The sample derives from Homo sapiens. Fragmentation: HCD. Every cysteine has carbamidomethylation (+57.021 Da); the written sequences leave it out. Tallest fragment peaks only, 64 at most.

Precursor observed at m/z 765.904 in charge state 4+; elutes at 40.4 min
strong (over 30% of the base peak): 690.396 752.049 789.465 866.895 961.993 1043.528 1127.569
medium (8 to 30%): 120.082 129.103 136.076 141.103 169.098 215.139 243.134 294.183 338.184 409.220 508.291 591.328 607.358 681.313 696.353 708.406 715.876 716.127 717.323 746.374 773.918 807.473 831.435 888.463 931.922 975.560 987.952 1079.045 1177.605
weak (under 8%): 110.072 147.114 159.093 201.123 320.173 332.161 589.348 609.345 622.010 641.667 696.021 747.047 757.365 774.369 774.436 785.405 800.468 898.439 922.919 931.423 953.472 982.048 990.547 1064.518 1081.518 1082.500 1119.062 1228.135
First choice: VHSAVITVPAYFNDSQRQATKDAGTITGL
Match confidence: 90%
Mods: none | Formula: C134H214N38O44 | Bonds covered: 9 of 28 | Source protein: Heat shock-related 70 kDa protein 2 (HSPA2, P54652) | Observed mass: 3059.587 Da | Order not shown by the fragments: V1-I6, S15-L29
Marked peaks:
immonium H 110.072
immonium F 120.082
immonium Y 136.076
PA-CO internal 141.103
PA internal 169.098
TV internal 201.123
IT internal 215.139
PAY internal 332.161
b6-H2O 589.348
b6 607.358
y18³⁺ 641.667
b7-H2O 690.396
y19³⁺ 696.021
y19³⁺ M+1 696.353
b7 708.406
y21³⁺ 752.049
y15²⁺ 773.918
b8-H2O 789.465
b8 807.473
y16²⁺ 831.435
y17²⁺ 888.463
y18-NH3²⁺ 953.472
y18²⁺ 961.993
b10 975.560
y19²⁺ 1043.528
y20²⁺ 1079.045
y21-NH3²⁺ 1119.062
y21²⁺ 1127.569